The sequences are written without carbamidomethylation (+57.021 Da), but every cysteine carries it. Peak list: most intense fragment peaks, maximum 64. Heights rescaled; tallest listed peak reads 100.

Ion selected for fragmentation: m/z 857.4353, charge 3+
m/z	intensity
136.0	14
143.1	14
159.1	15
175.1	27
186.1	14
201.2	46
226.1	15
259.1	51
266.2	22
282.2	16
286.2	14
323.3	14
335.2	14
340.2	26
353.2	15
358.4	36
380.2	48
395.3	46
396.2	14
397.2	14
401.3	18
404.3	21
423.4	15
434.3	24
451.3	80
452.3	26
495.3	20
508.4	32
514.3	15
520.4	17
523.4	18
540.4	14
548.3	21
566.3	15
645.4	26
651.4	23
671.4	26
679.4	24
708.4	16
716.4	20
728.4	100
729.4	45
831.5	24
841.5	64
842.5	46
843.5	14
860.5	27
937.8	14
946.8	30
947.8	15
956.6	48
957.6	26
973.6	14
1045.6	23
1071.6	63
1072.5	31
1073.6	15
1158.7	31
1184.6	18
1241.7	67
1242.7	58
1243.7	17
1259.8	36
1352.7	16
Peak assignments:
ion	m/z
y1	175.1
y3	395.3
y4	508.4
y5	671.4
y6	728.4
y7	841.5
y8	956.6
y9	1071.6
y10	1184.6
y11	1241.7
y18 2+	946.8
b7	679.4
y12-NH3	1352.7
a2	201.2
a7	651.4
imm(Y)	136.0
y3 13C	396.2
y6 13C	729.4
y8 13C	957.6
y9 13C	1072.5
y11 13C	1242.7
Call: DLPGPQAPPASGLQGLDDIGYIGYR (very strong, 99%)
Monoisotopic mass: 2569.2813 Da | Error: +1.1 ppm | Backbone bonds with an ion: 11 of 24 | From protein: Rho GTPase activating protein 23 (Arhgap23, F1M2D4) | Residues: 425-449 | Species: Rattus norvegicus

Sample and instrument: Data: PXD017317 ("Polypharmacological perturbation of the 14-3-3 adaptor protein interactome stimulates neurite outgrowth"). Sample source (organism): Rattus norvegicus. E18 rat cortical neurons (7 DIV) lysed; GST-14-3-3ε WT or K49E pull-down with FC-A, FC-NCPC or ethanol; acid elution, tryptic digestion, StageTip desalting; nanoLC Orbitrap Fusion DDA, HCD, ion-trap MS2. Experimental condition: material: cortical neuron lysate; time: 7 days in vitro; extract: GST-14-3-3 epsilon pull-down. For digestion, trypsin was used. The instrument was Orbitrap Fusion. Expect fragment mass errors of up to 0.5 m/z.